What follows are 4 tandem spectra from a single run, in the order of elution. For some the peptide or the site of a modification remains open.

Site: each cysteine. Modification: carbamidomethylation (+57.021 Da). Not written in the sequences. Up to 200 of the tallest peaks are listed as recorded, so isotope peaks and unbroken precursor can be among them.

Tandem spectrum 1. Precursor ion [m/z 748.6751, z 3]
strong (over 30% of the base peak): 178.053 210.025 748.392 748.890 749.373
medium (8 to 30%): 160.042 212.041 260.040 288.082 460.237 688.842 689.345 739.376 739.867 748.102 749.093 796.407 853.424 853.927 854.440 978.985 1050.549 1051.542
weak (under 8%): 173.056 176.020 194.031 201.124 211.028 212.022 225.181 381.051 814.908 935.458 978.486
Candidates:
1. DGDSYDLTPAGREDYKPESK with an M+1 precursor | 0.90
Ions assigned: 460.237: y4 | 688.842: y12^2 | 739.376: y13^2 | 853.424: y15^2 | 978.486: y17^2 | 173.056: b2 | 288.082: b3 | 689.345: y12^2 iso1 | 853.927: y15^2 iso1 | 978.985: y17^2 iso1

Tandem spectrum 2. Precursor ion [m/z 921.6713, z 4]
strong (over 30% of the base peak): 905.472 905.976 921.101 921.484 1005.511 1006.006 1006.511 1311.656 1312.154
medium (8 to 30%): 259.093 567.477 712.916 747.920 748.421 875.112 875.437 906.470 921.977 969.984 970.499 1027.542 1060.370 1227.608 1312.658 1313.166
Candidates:
1. DNAEEEGEGEPASEEVAEGEEPTRIPGPSEKDGIK with an M+2 precursor | 0.60
Ions assigned: 1027.542: y10 | 747.920: y14^2 | 905.472: y17^2 | 969.984: y18^2 | 1005.511: y19^2 | 1227.608: y23^2 | 1311.656: y25^2 | 1060.370: b10 | 259.093: int(EE) | 748.421: y14^2 iso1 | 905.976: y17^2 iso1 | 906.470: y17^2 iso2 | 1006.006: y19^2 iso1 | 1006.511: y19^2 iso2 | 1312.154: y25^2 iso1 | 1312.658: y25^2 iso2 | 1313.166: y25^2 iso3

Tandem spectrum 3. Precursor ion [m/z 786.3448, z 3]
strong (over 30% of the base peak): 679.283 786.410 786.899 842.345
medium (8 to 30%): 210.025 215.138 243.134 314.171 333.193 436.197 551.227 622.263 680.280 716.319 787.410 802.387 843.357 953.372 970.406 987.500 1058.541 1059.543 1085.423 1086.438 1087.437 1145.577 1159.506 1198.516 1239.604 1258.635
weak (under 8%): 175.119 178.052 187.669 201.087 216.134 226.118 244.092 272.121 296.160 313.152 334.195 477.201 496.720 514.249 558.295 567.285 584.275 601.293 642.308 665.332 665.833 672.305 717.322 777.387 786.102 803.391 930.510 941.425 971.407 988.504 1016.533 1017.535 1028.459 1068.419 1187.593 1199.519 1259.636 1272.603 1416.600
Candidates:
1. SKNN(deam)GVDPQSMIDQYGADTCR | 0.70
2. SKN(deam)NGVDPQSMIDQYGADTCR | 0.25
Same sequence; the site is what is uncertain.
Ions assigned for the leading candidate: 175.119: y1 | 436.197: y3 | 551.227: y4 | 622.263: y5 | 679.283: y6 | 842.345: y7 | 970.406: y8 | 1085.423: y9 | 1198.516: y10 | 1416.600: y12 | 216.134: b2 | 601.293: b6 | 716.319: b7 | 941.425: b9 | 1028.459: b10 | 1159.506: b11 | 1272.603: b12 | 953.372: y8-NH3 | 1068.419: y9-NH3 | 313.152: b3-NH3 | 584.275: b6-NH3 | 226.118: int(PQ) | 244.092: int(DQ) | 672.305: int(PQSMID) | 680.280: y6 iso1 | 717.322: b7 iso1 | 971.407: y8 iso1 | 1199.519: y10 iso1

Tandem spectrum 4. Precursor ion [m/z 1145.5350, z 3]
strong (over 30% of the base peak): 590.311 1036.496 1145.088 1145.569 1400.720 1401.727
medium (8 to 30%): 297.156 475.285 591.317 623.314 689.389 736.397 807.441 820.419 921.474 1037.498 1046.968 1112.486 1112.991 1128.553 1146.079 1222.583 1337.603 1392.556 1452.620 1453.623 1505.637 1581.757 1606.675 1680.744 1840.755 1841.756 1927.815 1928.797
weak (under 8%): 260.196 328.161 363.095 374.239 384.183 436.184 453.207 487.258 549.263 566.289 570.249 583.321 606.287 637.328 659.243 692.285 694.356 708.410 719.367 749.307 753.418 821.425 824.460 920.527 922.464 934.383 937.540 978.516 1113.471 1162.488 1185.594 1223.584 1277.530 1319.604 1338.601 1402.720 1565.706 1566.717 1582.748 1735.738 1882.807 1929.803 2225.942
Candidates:
1. GLINNAGLALGTDPAQSCDLDDWDTMVDTNIK with an M+1 precursor | 0.99
Ions assigned: 260.196: y2 | 374.239: y3 | 475.285: y4 | 590.311: y5 | 689.389: y6 | 820.419: y7 | 921.474: y8 | 1036.496: y9 | 1222.583: y10 | 1337.603: y11 | 1452.620: y12 | 1565.706: y13 | 1680.744: y14 | 1840.755: y15 | 1927.815: y16 | 1112.486: y19^2 | 583.321: b6 | 753.418: b8 | 824.460: b9 | 937.540: b10 | 1319.604: y11-H2O | 1566.717: y29-H2O^2 | 566.289: b6-NH3 | 623.314: b7-NH3 | 736.397: b8-NH3 | 807.441: b9-NH3 | 920.527: b10-NH3 | 297.156: int(PAQ) | 363.095: int(SCD) | 659.243: int(PAQSCD) | 591.317: y5 iso1 | 821.425: y7 iso1 | 1037.498: y9 iso1 | 1112.991: y19^2 iso1 | 1223.584: y10 iso1 | 1338.601: y11 iso1 | 1453.623: y12 iso1 | 1841.756: y15 iso1

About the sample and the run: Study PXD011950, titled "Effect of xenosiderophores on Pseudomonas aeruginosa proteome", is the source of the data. This sample is of Pseudomonas aeruginosa PAO1 origin. The sample: strain: PAO1; material: cell lysate; medium: iron-starvation medium. Digested with trypsin. Instrument | Q Exactive.